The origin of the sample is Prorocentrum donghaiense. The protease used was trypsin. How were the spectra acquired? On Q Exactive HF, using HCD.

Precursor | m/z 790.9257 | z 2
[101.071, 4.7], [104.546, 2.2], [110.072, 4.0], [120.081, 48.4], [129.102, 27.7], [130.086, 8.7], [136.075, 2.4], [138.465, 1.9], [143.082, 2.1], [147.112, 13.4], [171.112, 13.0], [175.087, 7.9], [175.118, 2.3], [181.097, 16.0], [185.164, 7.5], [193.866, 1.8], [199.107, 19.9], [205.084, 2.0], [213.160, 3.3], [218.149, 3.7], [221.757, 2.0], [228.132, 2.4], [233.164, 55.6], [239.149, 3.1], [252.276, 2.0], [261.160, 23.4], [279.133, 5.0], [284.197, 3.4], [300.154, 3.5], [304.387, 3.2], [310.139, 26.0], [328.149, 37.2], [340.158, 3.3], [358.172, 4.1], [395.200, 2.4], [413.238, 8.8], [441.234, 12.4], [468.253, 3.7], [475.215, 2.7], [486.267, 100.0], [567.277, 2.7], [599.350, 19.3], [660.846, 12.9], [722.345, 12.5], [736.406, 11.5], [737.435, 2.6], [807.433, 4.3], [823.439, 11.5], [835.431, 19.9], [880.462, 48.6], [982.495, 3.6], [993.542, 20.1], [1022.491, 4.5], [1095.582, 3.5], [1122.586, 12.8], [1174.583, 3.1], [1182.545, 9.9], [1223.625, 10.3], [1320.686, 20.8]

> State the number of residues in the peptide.
Number of residues: 16.

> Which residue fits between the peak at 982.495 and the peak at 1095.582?
The gap is 113.087, which matches leucine or isoleucine (L/I), residue mass 113.084.

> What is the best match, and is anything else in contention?
1. LFPTEIGSHLPGGGAK (99%)

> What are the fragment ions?
147.112 (y1) | 218.149 (y2) | 486.267 (y6) | 599.350 (y7) | 736.406 (y8) | 823.439 (y9) | 880.462 (y10) | 993.542 (y11) | 1122.586 (y12) | 1223.625 (y13) | 1320.686 (y14) | 660.846 (y14²⁺) | 261.160 (b2) | 982.495 (b9) | 1095.582 (b10) | 129.102 (y1-H2O) | 130.086 (y1-NH3) | 233.164 (a2) | 171.112 (internal-IG) | 181.097 (internal-PT-H2O) | 199.107 (internal-PT) | 300.154 (internal-EIG) | 310.139 (internal-PTE-H2O) | 328.149 (internal-PTE) | 340.158 (internal-PGGGA) | 395.200 (internal-IGSH) | 441.234 (internal-PTEI) | 475.215 (internal-FPTE) | 110.072 (H immonium) | 120.081 (F immonium)

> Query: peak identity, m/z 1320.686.
m/z 1320.686 is identified as y14, representing the last 14 residues (PTEIGSHLPGGGAK), charge 1+.

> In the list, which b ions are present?
b2, b9 and b10.

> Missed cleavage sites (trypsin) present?
There are none.

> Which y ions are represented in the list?
y1, y2, y6, y7, y8, y9, y10, y11, y12, y13 and y14.